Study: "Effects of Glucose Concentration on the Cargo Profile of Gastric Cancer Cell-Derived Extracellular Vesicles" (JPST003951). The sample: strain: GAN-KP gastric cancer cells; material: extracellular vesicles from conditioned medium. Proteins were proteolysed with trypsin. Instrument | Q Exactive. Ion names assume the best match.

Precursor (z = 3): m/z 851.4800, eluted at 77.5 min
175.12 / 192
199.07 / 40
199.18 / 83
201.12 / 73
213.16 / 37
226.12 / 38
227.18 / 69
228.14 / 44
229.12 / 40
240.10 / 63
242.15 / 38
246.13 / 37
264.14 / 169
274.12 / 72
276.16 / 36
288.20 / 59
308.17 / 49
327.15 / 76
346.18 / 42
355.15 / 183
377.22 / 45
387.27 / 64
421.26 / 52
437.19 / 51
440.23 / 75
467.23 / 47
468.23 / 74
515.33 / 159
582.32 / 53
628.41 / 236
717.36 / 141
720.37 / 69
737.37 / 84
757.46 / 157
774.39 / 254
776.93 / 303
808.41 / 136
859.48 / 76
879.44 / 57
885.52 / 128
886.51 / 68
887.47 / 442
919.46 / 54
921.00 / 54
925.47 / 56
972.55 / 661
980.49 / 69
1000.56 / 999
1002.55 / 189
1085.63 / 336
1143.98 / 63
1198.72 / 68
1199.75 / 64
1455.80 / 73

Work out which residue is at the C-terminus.
R, arginine.

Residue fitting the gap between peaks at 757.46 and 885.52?
The gap comes to 128.06. The residue that fits is glutamine (Q), residue mass 128.06.

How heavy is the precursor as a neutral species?
Taking the proton mass 1.00728 off the m/z and then multiplying by 3 gives 2551.418 Da.

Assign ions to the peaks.
y1: 175.12
y2: 288.20
y3: 387.27
y4: 515.33
y5: 628.41
y6: 757.46
y7: 885.52
y8: 972.55
y9: 1085.63
y10: 1198.72
y12: 1455.80
y13++: 776.93
b2: 240.10
b4: 467.23
b6: 717.36
b7: 774.39
b8: 887.47
b9: 1000.56
a8: 859.48
internal-LL-CO: 199.18
internal-IS: 201.12
internal-VL: 213.16
internal-LL: 227.18
internal-LN: 228.14
internal-QL: 242.15
internal-C[Carbamidomethyl]I-CO: 246.13
internal-C[Carbamidomethyl]I: 274.12
internal-IHG: 308.17
internal-PPC[Carbamidomethyl]: 355.15
internal-IHGL: 421.26
internal-LPPC[Carbamidomethyl]: 468.23

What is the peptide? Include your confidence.
  [Gln->pyro-Glu]-QQLNIHGLLPPC[Carbamidomethyl]IISQELQVLR (prob. 0.99)

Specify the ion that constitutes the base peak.
The signal at m/z 1000.56 is annotated b9: the first 9 residues (QQLNIHGLL), charge 1+.

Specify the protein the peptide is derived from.
NADP-dependent malic enzyme (Me1, P06801), residues 36 to 57.

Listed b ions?
b2, b4, b6, b7, b8 and b9.

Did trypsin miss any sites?
The peptide contains none.